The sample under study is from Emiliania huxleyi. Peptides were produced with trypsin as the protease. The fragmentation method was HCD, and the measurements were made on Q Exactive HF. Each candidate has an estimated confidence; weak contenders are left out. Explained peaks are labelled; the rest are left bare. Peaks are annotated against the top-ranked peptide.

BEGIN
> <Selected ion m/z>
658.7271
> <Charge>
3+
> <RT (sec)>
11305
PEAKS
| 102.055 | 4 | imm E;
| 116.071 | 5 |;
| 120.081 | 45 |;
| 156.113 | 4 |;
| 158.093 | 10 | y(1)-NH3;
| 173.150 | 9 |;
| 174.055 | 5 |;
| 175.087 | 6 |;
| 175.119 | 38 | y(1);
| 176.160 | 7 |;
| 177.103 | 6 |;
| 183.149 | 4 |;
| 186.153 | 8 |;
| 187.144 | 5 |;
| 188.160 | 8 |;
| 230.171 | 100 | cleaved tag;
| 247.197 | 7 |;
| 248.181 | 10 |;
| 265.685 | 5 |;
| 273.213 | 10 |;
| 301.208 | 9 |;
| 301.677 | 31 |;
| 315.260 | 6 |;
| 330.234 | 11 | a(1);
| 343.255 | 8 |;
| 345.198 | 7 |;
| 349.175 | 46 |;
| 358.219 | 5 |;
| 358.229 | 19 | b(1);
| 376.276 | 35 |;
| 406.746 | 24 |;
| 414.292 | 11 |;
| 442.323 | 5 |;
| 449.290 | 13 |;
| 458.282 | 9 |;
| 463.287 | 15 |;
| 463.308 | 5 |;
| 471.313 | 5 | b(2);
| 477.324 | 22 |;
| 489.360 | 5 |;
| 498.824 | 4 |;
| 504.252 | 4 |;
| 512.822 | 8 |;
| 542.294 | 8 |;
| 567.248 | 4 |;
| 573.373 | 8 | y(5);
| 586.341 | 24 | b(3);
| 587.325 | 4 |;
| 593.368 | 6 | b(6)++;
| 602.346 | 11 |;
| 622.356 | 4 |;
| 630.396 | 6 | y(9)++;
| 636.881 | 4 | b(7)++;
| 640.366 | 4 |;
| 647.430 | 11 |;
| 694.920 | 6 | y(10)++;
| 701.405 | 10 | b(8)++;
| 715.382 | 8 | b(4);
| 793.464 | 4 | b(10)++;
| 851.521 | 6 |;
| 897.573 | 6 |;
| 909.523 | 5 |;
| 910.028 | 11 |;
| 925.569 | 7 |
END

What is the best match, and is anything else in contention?
[TMT6plex]-QLDELK[TMT6plex]SELATLR
Estimated confidence: 99%

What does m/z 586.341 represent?
Peak m/z 586.341 -> b(3): the first 3 residues (QLD), charge 1+.

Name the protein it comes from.
60S ribosomal protein L35 (EMIHUDRAFT_308697, R1DVJ5), residues 10 to 22.